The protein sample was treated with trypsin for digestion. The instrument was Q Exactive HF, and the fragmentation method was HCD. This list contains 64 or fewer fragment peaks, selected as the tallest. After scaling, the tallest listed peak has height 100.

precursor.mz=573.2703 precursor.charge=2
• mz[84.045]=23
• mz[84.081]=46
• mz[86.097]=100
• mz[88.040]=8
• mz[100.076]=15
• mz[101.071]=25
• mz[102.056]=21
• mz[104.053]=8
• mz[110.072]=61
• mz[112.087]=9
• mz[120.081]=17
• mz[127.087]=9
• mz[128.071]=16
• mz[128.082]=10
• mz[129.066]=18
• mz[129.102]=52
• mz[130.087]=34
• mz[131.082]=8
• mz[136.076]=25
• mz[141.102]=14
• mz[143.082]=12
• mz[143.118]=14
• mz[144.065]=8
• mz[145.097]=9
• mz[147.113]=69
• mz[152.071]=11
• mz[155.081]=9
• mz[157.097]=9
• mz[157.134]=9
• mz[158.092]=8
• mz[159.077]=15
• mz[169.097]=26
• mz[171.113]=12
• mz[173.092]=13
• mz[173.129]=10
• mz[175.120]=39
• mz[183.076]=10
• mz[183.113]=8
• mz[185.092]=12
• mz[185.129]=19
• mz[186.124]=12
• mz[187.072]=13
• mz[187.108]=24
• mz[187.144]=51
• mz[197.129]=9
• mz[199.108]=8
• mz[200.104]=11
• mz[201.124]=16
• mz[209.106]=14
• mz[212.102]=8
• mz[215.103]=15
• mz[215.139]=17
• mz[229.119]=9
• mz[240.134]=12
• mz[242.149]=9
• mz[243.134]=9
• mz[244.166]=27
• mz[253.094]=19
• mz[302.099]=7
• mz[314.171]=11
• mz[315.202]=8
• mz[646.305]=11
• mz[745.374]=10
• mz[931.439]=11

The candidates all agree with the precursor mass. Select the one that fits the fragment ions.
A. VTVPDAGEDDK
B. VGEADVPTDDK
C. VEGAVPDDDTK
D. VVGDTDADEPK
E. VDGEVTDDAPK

Best fit: E
Matched b and y ions stand at 2 for A, 2 for B, 2 for C, 2 for D and 7 for E.

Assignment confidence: confident, 99%
Explained peaks: 84.045: imm(E-H2O); 84.081: imm(K-NH3); 88.040: imm(D); 102.056: imm(E); 129.102: y1-H2O+; 130.087: y1-NH3+; 147.113: y1+; 187.108: a2+; 215.103: b2+; 244.166: y2+; 315.202: y3+; 646.305: y6+; 745.374: y7+; 931.439: y9+